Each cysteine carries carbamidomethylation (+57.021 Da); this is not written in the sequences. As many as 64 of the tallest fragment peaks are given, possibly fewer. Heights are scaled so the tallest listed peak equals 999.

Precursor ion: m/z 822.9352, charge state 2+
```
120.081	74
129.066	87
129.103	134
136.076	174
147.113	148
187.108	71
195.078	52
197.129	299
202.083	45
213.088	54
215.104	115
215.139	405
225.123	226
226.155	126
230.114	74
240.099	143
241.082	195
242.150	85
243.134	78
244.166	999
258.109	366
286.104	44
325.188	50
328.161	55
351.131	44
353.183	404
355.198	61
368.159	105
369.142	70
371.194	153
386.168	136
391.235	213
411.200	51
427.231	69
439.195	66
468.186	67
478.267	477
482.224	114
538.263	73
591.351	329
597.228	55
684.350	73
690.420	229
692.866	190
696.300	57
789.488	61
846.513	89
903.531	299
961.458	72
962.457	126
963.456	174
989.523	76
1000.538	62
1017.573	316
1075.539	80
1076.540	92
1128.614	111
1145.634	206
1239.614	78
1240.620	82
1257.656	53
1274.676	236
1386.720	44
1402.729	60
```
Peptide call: EIQEQNGGVVISFPK
How sure: confident, 99%
Mods: none
Explained intensity: 71%
Bond coverage: 13 of 14
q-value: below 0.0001
Measured neutral mass: 1643.856 Da
Order taken from the database: E1-I2
Assigned peaks: 147.113 = y1, 244.166 = y2, 391.235 = y3, 478.267 = y4, 591.351 = y5, 690.420 = y6, 789.488 = y7, 846.513 = y8, 903.531 = y9, 1017.573 = y10, 1145.634 = y11, 1274.676 = y12, 1402.729 = y13, 243.134 = b2, 371.194 = b3, 129.103 = y1-H2O, 226.155 = y2-H2O, 1128.614 = y11-NH3, 1257.656 = y12-NH3, 692.866 = y13-H2O^2, 225.123 = b2-H2O, 353.183 = b3-H2O, 482.224 = b4-H2O, 215.139 = a2, 230.114 = internal-QE-CO, 240.099 = internal-QE-H2O, 242.150 = internal-IQ, 258.109 = internal-QE, 328.161 = internal-NGGV, 368.159 = internal-QEQ-H2O, 386.168 = internal-QEQ, 120.081 = imm. F

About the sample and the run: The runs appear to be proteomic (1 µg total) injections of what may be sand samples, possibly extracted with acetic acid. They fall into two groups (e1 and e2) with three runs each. The proteins had been digested by trypsin. Tandem mass spectra were obtained by HCD.